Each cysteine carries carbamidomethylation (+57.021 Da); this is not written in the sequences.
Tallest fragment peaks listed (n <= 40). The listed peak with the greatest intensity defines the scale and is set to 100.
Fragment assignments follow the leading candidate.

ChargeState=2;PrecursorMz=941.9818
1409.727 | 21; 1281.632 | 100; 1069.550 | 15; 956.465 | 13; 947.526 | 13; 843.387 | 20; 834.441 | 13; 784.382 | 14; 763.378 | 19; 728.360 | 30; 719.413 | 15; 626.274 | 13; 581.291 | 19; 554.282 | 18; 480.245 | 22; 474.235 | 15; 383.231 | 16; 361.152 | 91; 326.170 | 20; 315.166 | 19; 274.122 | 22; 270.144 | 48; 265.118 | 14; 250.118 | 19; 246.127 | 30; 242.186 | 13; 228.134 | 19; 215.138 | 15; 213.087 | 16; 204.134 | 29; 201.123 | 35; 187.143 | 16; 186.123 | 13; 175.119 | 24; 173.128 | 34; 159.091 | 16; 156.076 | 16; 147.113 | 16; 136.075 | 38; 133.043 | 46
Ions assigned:
m/z 133.043: imm C(cam)
m/z 147.113: y1
m/z 173.128: a2
m/z 186.123: y2-18
m/z 201.123: b2
m/z 204.134: y2
m/z 213.087: int PD
m/z 242.186: int LK
m/z 246.127: int LC-28
m/z 274.122: int LC
m/z 315.166: y3-18
m/z 326.170: int PDL
m/z 361.152: b3
m/z 474.235: b4
m/z 480.245: y4
m/z 554.282: int PDLLD
m/z 581.291: y5
m/z 728.360: y6
m/z 843.387: y7
m/z 956.465: y8
m/z 1069.550: y9
m/z 1281.632: y11
m/z 1409.727: y12
Top hit: SLCLKPDLLDFTFEGK (prob. 0.99)
PTMs: only the fixed ones | Molecular formula: C86H135N19O26S | Mass error: -3.0 ppm | Intensity explained: 67% | Cleavages seen: 12 of 15 | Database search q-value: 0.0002 | Order not fixed by the main ion series: S1-L2, P6-D7, F13-E14

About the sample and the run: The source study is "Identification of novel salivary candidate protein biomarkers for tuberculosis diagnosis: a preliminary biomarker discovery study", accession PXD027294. Organism: Homo sapiens. Conditions of this sample: material: saliva. The sample was digested using trypsin. MS2 spectra: HCD, acquired on Q Exactive.